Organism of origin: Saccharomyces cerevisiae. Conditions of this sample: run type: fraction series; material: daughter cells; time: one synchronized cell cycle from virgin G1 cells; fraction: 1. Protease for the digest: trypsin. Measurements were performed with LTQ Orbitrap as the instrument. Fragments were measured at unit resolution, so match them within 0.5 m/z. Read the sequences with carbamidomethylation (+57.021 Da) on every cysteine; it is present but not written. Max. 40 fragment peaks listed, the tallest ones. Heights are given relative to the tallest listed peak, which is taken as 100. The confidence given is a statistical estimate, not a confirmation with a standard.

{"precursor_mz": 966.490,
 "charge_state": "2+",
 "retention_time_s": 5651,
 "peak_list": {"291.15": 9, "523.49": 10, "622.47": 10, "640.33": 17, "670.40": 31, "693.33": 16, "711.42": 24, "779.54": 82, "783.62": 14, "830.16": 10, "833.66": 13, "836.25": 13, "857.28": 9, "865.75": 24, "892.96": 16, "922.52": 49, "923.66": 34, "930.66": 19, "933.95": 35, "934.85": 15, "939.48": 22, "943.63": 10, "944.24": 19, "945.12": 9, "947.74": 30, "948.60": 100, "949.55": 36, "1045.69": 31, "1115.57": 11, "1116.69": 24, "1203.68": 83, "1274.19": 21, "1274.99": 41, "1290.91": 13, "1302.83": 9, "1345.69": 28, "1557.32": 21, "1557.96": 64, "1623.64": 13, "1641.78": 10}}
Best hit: EGSTPDAASADFIFLIGSK(+6.02) - 99%
Elemental formula: C80[13C]6H132N20O30
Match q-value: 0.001
Source protein: Importin beta SMX1 (SXM1, Q04175)
Residues: 379-397
Protein's organism: Saccharomyces cerevisiae
Peak labels: 523.49 (y5); 670.40 (y6); 783.62 (y7); 930.66 (y8); 1045.69 (y9); 1116.69 (y10); 1203.68 (y11); 1274.99 (y12); 1345.69 (y13); 1557.96 (y15); 779.54 (y15^2); 830.16 (y16^2); 1641.78 (y16-NH3); 640.33 (b7-H2O); 711.42 (b8-H2O)